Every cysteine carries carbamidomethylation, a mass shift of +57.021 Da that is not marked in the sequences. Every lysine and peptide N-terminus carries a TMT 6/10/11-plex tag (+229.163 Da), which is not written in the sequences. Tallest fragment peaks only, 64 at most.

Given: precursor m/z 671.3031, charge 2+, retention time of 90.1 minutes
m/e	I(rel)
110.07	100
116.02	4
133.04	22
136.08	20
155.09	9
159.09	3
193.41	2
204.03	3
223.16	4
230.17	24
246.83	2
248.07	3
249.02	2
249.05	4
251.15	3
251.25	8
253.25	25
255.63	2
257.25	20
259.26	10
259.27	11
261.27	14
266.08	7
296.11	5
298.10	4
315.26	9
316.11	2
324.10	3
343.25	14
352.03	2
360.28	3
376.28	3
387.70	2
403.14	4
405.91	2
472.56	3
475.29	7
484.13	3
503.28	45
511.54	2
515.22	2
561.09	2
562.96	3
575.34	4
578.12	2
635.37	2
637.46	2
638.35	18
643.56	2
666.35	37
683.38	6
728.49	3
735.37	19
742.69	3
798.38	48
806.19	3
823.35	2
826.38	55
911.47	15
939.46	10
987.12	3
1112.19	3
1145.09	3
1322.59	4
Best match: ICYCLHCS (almost certain)
Theoretical neutral mass: 1340.5878 Da
Mass error: +2.8 ppm
Share of listed intensity explained: 69%
Bond coverage: 6 of 7
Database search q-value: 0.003
Neutral mass: 1340.592 Da
Fragment annotation:
immonium H 110.07
b4 826.38
a4 798.38
b2 503.28
b3 666.35
intact tag 230.17
immonium C(cam) 133.04
immonium Y 136.08
a3 638.35
a5 911.47
b1 343.25
b5 939.46
a1 315.26
a2 475.29
y2 266.08
int CY-CO 296.11
y3 403.14
int HC 298.10
int LH-CO 223.16
int CYC 484.13
int CY 324.10
int LH 251.15
y2-H2O 248.07

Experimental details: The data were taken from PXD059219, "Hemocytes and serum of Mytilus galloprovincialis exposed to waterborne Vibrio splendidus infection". organism=Mytilus galloprovincialis. The sample: run type: fraction series; material: hemocytes; tmt mix: 5 control and 5 Vibrio splendidus infected pools; fraction: high pH fraction 5. Proteins were digested with trypsin. Source instrument: LTQ Orbitrap Elite.